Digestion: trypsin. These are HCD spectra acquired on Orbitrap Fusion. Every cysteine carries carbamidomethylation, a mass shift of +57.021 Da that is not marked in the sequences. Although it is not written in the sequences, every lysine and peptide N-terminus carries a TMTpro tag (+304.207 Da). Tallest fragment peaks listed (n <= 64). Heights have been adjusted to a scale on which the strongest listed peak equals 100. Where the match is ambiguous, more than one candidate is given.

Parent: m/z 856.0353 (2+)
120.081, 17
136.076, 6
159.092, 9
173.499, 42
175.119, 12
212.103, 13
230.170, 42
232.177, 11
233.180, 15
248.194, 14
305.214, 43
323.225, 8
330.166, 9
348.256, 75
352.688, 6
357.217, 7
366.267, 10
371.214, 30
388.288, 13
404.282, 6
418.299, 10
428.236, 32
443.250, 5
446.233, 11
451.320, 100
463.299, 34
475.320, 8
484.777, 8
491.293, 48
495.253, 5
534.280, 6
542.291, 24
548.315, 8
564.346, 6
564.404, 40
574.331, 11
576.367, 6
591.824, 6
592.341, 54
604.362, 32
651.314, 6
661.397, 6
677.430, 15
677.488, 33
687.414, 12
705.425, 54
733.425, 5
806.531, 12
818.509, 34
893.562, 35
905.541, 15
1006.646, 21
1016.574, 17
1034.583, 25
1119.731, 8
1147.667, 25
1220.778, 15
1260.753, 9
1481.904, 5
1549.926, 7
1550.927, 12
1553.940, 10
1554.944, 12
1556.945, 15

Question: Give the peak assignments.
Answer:
m/z 451.320: y1
m/z 564.404: y2
m/z 677.488: y3
m/z 806.531: y4
m/z 893.562: y5
m/z 1006.646: y6
m/z 1119.731: y7
m/z 1220.778: y8
m/z 491.293: b1
m/z 592.341: b2
m/z 705.425: b3
m/z 818.509: b4
m/z 905.541: b5
m/z 1034.583: b6
m/z 1147.667: b7
m/z 1260.753: b8
m/z 574.331: b2-H2O
m/z 687.414: b3-H2O
m/z 1016.574: b6-H2O
m/z 463.299: a1
m/z 564.346: a2
m/z 677.430: a3
m/z 330.166: internal-ISE
m/z 443.250: internal-IISE
m/z 159.092: imm W
m/z 305.214: tag ion

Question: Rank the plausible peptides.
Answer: WTIISELLK - confident